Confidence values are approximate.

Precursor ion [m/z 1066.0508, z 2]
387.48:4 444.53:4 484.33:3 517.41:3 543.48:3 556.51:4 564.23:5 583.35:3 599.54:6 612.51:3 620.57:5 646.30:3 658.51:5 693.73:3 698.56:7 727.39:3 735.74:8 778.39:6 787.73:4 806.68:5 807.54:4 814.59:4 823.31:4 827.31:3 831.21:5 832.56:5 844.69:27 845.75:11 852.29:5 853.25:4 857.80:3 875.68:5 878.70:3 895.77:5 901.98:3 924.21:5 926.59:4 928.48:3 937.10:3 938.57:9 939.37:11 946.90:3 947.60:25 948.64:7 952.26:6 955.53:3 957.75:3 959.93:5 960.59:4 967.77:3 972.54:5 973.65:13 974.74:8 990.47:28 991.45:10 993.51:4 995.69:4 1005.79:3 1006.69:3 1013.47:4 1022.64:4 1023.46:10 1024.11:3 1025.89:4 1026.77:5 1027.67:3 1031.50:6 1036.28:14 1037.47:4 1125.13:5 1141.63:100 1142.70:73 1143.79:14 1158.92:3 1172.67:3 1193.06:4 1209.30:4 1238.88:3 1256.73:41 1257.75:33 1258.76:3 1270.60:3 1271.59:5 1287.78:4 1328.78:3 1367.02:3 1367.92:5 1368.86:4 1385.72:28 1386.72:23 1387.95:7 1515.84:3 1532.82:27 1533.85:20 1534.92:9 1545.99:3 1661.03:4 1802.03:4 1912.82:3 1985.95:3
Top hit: LVSQK(carb)FEDPAEGEDVLIAK
Match probability: 80%
Lower-ranked matches: (carb)-LVSQKFEDPAEGEDVLIAK [10%]
Observed mass: 2130.087 Da
Interpreted peaks (first sequence):
mz,ion
543.48,y5
599.54,b5
658.51,y6
844.69,y8 or b15++
955.53,y9-H2O
972.54,b8-H2O
973.65,y9
974.74,y9 isotope
990.47,b8
991.45,b8 isotope
1141.63,y11
1142.70,y11 isotope
1256.73,y12
1257.75,y12 isotope
1270.60,b11-NH3
1287.78,b11
1385.72,y13
1386.72,y13 isotope
1515.84,y14-NH3
1532.82,y14
1533.85,y14 isotope

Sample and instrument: Organisms in this study: Triticum aestivum and [Pennisetum] glaucum subsp. monodii. Sample conditions: extract: total protein, SDS-PAGE pre-fractionated, in-gel tryptic digest. Protein digestion was performed with trypsin. Instrument: LTQ Orbitrap Elite; fragmentation: CID. Low-resolution MS/MS; allow 0.5 m/z on fragment masses.